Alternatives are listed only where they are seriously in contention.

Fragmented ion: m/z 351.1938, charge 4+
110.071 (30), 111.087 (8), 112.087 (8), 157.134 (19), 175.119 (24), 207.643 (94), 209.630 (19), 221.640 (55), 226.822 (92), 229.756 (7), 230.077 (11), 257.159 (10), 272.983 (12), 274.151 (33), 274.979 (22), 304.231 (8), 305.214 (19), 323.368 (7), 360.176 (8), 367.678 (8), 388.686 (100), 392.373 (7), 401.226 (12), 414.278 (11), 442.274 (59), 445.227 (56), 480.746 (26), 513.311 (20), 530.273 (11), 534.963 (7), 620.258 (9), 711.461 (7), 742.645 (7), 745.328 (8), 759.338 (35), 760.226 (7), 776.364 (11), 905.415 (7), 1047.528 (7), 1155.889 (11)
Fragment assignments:
110.071  immonium H
112.087  immonium R-NH3
175.119  y1
209.630  y3++
221.640  b1++
230.077  internal-GGD
257.159  b2++
274.151  y4++
305.214  whole tag
360.176  y6++
388.686  y7++
401.226  y3-NH3
414.278  a1
442.274  b1
445.227  y8++
480.746  y9++
513.311  b2
530.273  y4-NH3
759.338  y7-NH3
776.364  y7
Suggested sequence: (tmtpro)-HAIGGDESRR
Probability correct: 99%
Close rivals: none
Modified residues: a TMTpro tag on the N-terminus; Calculated mass: 1400.7445 Da; Share of listed intensity explained: 61%; Bond coverage: 7 of 9; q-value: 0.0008; Stretches of unproven order: G5-D6, S8-R9

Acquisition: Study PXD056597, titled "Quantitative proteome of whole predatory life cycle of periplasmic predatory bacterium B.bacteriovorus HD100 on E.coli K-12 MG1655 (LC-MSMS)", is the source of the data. This sample is of Bdellovibrio bacteriovorus HD100 origin. Sample details: strain: HD100 and K-12 MG1655; material: cell pellet; genotype: wild type; medium: Ca/HEPES buffer. Digestion was done with trypsin. Spectrometer: Orbitrap Fusion Lumos.